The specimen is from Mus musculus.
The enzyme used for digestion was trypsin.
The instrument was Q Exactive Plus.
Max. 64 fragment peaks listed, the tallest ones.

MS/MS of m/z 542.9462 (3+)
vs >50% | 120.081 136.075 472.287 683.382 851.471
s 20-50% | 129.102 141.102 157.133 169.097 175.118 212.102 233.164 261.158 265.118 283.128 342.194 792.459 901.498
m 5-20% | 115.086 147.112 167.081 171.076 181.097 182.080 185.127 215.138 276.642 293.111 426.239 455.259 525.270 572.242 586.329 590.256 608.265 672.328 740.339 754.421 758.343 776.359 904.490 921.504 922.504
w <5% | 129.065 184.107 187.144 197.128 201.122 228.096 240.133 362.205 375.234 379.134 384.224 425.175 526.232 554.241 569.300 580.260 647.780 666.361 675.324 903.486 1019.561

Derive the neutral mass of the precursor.
From (m/z − 1.00728) × 3 we get 1625.817 Da.

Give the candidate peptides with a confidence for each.
AGSTGSFPAPAPNPSLR
How sure: near certain

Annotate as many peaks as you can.
- y1+, 175.12
- y3+, 375.23
- y4+, 472.29
- y5+, 586.33
- y6+, 683.38
- y6++, 342.19
- y7+, 754.42
- y8+, 851.47
- y8++, 426.24
- y9+, 922.50
- y10+, 1019.56
- b2+, 129.07
- b7+, 608.27
- b9+, 776.36
- y4-NH3+, 455.26
- y5-NH3+, 569.30
- y6-NH3+, 666.36
- y9-H2O+, 904.49
- b7-H2O+, 590.26
- b9-H2O+, 758.34
- internal PA-CO, 141.10
- internal PA, 169.10
- internal PN-CO, 184.11
- internal SL, 201.12
- internal PN, 212.10
- internal APA, 240.13
- F immonium, 120.08

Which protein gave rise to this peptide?
SURP and G-patch domain-containing protein 1 (Sugp1, Q8CH02), residues 317 to 333.

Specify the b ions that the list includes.
b2, b7 and b9.